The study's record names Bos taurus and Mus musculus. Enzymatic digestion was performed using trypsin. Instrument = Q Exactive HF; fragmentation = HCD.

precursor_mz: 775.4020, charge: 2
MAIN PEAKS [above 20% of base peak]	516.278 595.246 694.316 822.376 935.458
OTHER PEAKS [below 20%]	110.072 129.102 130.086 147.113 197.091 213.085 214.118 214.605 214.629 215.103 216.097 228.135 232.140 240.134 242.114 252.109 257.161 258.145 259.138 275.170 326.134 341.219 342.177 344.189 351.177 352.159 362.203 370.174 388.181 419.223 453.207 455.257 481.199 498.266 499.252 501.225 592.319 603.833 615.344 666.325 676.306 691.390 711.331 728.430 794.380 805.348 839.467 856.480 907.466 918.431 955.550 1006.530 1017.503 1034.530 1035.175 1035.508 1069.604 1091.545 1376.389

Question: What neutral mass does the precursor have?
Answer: It is 1548.789 Da, since (m/z − 1.00728) × 2 gives that value.

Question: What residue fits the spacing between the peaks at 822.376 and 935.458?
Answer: A difference of 113.082 is observed; it matches leucine or isoleucine (L/I), residue mass 113.084.

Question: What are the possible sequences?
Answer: [Acetyl]-ATEHNVQLVPGSQK (very high, 99%)

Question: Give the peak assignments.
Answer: 147.113: y1 | 275.170: y2 | 362.203: y3 | 419.223: y4 | 516.278: y5 | 615.344: y6 | 728.430: y7 | 856.480: y8 | 955.550: y9 | 1069.604: y10 | 603.833: y11(2+) | 215.103: b2 | 481.199: b4 | 595.246: b5 | 694.316: b6 | 822.376: b7 | 935.458: b8 | 1034.530: b9 | 129.102: y1-H2O | 130.086: y1-NH3 | 257.161: y2-H2O | 258.145: y2-NH3 | 344.189: y3-H2O | 498.266: y5-H2O | 499.252: y5-NH3 | 839.467: y8-NH3 | 197.091: b2-H2O | 326.134: b3-H2O | 676.306: b6-H2O | 805.348: b7-NH3 | 918.431: b8-NH3 | 1017.503: b9-NH3 | 453.207: a4 | 666.325: a6 | 794.380: a7 | 907.466: a8 | 1006.530: a9 | 214.118: internal NV | 216.097: internal SQ | 228.135: internal VQ | 242.114: internal PGS | 252.109: internal HN | 341.219: internal VQL | 342.177: internal NVQ | 351.177: internal HNV | 370.174: internal PGSQ | 110.072: imm(H)

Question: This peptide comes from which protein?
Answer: Calcium-binding protein 4 (Cabp4, Q8VHC5, Mus musculus), residues 2 to 15.

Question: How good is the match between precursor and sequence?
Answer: The calculated value is m/z 775.4021, and the resulting error is -0.1 ppm.

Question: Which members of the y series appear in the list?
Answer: y1, y2, y3, y4, y5, y6, y7, y8, y9, y10 and y11.